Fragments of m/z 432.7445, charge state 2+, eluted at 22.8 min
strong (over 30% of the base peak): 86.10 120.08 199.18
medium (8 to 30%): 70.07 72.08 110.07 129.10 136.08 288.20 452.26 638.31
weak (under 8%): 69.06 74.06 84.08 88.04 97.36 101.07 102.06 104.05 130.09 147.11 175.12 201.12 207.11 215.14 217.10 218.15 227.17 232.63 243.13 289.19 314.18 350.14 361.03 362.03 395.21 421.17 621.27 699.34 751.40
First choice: IIADYAAK (confidence 99%)
Calculated mass: 863.4753 Da
Precursor error: -0.9 ppm
Cleavages seen: 6 of 7
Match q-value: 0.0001
Source protein: Methylenetetrahydromethanopterin reductase (Pden_1120, A1B134)
Observed mass: 863.474 Da
Residues the ladder does not order: A3-D4
Peak assignments:
m/z 84.08: Imm-K-NH3
m/z 86.10: Imm-L/I
m/z 88.04: Imm-D
m/z 129.10: y1-H2O
m/z 130.09: y1-NH3
m/z 136.08: Imm-Y
m/z 147.11: y1
m/z 199.18: a2
m/z 201.12: y2-NH3
m/z 218.15: y2
m/z 227.17: b2
m/z 289.19: y3
m/z 350.14: int ADY
m/z 421.17: int ADYA
m/z 452.26: y4
m/z 638.31: y6
m/z 751.40: y7

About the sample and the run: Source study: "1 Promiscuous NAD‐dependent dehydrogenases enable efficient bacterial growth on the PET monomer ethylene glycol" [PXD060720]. The sample was obtained from Paracoccus denitrificans SD1. Recorded for this sample: material: cells. Cleaved with trypsin. Instrument: Orbitrap Exploris 480; fragmentation: HCD.